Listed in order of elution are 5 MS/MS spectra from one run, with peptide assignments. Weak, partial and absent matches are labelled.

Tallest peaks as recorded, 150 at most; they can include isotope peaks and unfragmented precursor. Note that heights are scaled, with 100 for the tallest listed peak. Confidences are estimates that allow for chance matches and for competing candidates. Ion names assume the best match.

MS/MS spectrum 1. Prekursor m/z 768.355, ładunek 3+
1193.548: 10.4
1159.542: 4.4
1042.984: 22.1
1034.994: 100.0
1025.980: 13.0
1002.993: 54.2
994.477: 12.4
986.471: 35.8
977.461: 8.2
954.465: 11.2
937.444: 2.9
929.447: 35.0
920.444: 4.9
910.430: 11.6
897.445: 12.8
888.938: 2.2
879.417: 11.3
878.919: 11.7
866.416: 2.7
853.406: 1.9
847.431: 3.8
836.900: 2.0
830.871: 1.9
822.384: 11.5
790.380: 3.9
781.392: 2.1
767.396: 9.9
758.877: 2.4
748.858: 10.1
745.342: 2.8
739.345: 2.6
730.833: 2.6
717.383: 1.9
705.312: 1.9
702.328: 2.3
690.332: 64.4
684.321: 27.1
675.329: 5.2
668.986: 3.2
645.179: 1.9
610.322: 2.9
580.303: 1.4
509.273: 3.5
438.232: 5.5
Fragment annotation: 438.232 -> y(4), 509.273 -> y(5), 610.322 -> y(6), 675.329 -> y(13)++, 748.858 -> y(14)++, 790.380 -> y(15)-CH4SO++, 822.384 -> y(15)++, 853.406 -> y(8), 910.430 -> y(9), 1193.548 -> y(12)
Match: AMPN[Deamidated]IMM[Oxidation]FRPADGNETAGAYK with an M+1 precursor
Confidence: about even
Other candidates: AMPNIMM[Oxidation]FRPADGNETAGAYK with an M+2 precursor [less likely]; AMPNIM[Oxidation]MFRPADGNETAGAYK with an M+2 precursor [less likely]

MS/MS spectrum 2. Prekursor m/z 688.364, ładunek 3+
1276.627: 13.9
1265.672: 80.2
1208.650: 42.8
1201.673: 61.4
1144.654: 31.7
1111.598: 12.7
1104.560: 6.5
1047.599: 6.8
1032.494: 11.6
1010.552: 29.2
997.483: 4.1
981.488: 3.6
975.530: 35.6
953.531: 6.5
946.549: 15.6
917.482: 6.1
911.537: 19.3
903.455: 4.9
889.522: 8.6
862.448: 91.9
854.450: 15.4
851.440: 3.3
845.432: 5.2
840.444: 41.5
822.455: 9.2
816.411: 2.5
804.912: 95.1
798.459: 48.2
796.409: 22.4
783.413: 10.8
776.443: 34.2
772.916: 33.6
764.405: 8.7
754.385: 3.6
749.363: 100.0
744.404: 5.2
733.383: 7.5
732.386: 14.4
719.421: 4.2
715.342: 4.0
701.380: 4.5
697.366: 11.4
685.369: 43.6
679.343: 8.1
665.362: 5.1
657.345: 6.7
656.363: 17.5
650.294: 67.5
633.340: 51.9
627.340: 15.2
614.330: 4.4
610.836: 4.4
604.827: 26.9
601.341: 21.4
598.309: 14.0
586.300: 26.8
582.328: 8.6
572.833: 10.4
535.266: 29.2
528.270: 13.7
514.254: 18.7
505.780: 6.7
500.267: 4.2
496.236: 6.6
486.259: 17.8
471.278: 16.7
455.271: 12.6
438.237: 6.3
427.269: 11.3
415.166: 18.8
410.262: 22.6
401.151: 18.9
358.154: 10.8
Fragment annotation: 427.269 -> a(5), 438.237 -> b(5)-NH3, 455.271 -> b(5), 505.780 -> y(8)++, 572.833 -> y(10)-CH4SO++, 598.309 -> y(4), 601.341 -> y(11)-CH4SO++, 604.827 -> y(10)++, 633.340 -> y(11)++, 697.366 -> y(12)++, 719.421 -> y(5)-CH4SO, 772.916 -> y(15)-CH4SO++, 776.443 -> y(6)-CH4SO, 783.413 -> y(5), 796.409 -> y(15)-NH3++, 804.912 -> y(15)++, 822.455 -> y(16)-CH4SO++, 840.444 -> y(6), 845.432 -> y(16)-H2O++, 854.450 -> y(16)++, 946.549 -> y(8)-CH4SO, 953.531 -> y(7), 1010.552 -> y(8), 1047.599 -> y(9)-CH4SO, 1111.598 -> y(9), 1144.654 -> y(10)-CH4SO, 1201.673 -> y(11)-CH4SO, 1208.650 -> y(10), 1265.672 -> y(11)
Match: LGANVGSAQGPTGLGK[Carbamidomethyl]YLM[Oxidation]R
Confidence: highly likely

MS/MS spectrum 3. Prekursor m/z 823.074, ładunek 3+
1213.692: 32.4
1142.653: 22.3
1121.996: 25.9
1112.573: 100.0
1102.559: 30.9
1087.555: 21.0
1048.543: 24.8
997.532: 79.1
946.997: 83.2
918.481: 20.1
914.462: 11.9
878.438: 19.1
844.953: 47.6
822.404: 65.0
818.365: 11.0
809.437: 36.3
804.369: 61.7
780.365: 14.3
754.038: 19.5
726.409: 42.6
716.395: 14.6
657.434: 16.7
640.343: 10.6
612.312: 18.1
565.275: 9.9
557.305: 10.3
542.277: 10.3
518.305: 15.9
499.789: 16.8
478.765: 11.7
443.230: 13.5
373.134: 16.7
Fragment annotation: 373.134 -> b(3), 518.305 -> y(5), 716.395 -> y(13)++, 809.437 -> y(14)++, 844.953 -> y(15)++, 918.481 -> y(16)++, 946.997 -> y(17)++, 997.532 -> y(18)++, 1112.573 -> y(20)++, 1142.653 -> y(11), 1213.692 -> y(12)
Match: DQETTGFAWW[Dioxidation]AGNARLINLSGK
Confidence: less likely

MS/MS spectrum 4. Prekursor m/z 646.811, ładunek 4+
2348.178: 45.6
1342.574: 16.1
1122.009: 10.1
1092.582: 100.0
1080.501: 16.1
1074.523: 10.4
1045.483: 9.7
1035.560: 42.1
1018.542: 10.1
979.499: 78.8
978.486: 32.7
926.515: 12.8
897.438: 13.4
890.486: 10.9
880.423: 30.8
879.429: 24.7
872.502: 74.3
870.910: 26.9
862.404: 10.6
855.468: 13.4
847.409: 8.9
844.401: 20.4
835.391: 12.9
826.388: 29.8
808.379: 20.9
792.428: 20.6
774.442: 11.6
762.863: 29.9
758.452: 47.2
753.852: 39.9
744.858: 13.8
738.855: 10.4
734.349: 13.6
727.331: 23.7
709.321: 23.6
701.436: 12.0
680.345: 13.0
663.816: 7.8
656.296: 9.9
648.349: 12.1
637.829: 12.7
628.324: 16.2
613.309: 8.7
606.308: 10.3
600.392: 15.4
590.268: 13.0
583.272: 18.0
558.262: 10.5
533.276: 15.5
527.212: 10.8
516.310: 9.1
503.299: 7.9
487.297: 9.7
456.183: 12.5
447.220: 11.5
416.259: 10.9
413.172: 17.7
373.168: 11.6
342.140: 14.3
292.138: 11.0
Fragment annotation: 373.168 -> y(3)-NH3, 447.220 -> y(4), 583.272 -> int PDEAVA, 656.296 -> b(6), 709.321 -> b(7)-H2O, 727.331 -> b(7), 734.349 -> y(15)++, 753.852 -> y(16)-H2O++, 762.863 -> y(16)++, 808.379 -> b(8)-H2O, 826.388 -> b(8), 835.391 -> y(17)-H2O++, 844.401 -> y(17)++, 870.910 -> y(18)-H2O++, 879.429 -> b(9)-H2O, 880.423 -> b(9)-NH3, 897.438 -> b(9), 1080.501 -> y(11)-H2O
Match: SINPDEAVAYGAAVQGAILSGEGNEK + an aluminium ion in place of three protons (+23.958 Da) (site open)
Confidence: about even

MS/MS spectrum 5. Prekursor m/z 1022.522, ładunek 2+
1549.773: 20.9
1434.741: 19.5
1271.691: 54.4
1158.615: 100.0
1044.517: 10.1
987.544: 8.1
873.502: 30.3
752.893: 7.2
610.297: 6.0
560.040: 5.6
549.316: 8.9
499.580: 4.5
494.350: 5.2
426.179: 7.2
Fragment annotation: 549.316 -> y(5), 610.297 -> b(5), 873.502 -> y(8), 987.544 -> y(9), 1158.615 -> y(11), 1271.691 -> y(12), 1434.741 -> y(13), 1549.773 -> y(14)
Match: LAFYDYIGNNPAK[Formyl]GGLFR
Confidence: about even

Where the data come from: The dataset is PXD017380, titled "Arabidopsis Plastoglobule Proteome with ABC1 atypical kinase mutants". Origin (species): Arabidopsis thaliana. Sample conditions: strain: Col-0; time: 2.5 weeks growth; medium: soil, 16 hour photoperiod. Protein cleavage by trypsin. The mass spectrometer was Q Exactive.